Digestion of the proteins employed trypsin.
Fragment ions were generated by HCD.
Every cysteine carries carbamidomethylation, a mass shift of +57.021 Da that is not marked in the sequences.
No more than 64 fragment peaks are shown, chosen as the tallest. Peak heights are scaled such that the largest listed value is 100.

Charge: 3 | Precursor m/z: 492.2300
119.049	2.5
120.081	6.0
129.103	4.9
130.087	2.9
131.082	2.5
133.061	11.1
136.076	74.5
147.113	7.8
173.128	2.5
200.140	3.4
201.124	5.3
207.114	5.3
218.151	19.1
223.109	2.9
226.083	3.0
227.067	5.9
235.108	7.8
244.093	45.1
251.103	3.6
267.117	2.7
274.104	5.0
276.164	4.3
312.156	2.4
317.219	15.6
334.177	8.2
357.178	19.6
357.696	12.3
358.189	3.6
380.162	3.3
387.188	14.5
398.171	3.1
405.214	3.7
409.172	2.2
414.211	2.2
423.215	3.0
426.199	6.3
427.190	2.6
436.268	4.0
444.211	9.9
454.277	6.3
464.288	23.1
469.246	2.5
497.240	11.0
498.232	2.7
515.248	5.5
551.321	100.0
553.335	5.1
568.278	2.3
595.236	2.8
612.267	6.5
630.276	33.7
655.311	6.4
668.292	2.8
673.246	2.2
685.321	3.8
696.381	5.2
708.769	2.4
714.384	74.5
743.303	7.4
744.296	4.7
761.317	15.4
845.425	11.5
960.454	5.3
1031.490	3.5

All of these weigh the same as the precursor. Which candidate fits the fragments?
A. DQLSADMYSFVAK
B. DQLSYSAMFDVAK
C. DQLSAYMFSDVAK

DQLSADMYSFVAK, candidate A.

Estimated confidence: 0.90
Assigned peaks:
* 120.081 = Imm-F
* 129.103 = y1-H2O+
* 130.087 = y1-NH3+
* 136.076 = Imm-Y
* 147.113 = y1+
* 200.140 = y2-H2O+
* 201.124 = y2-NH3+
* 207.114 = internal SF-CO
* 218.151 = y2+
* 223.109 = internal YS-CO
* 226.083 = b2-H2O+
* 227.067 = b2-NH3+
* 235.108 = internal SF
* 244.093 = b2+
* 251.103 = internal YS
* 274.104 = internal SAD
* 276.164 = y5++
* 317.219 = y3+
* 334.177 = internal SFV
* 357.178 = b3+
* 357.696 = y6++
* 380.162 = internal YSF-H2O
* 387.188 = internal LSAD
* 398.171 = internal YSF
* 405.214 = internal SFVA
* 414.211 = y7-H2O++
* 423.215 = y7++
* 426.199 = b4-H2O+
* 444.211 = b4+
* 464.288 = y4+
* 497.240 = b5-H2O+
* 515.248 = b5+
* 551.321 = y5+
* 612.267 = b6-H2O+
* 630.276 = b6+
* 696.381 = y6-H2O+
* 714.384 = y6+
* 743.303 = b7-H2O+
* 744.296 = b7-NH3+
* 761.317 = b7+
* 845.425 = y7+
* 960.454 = y8+
* 1031.490 = y9+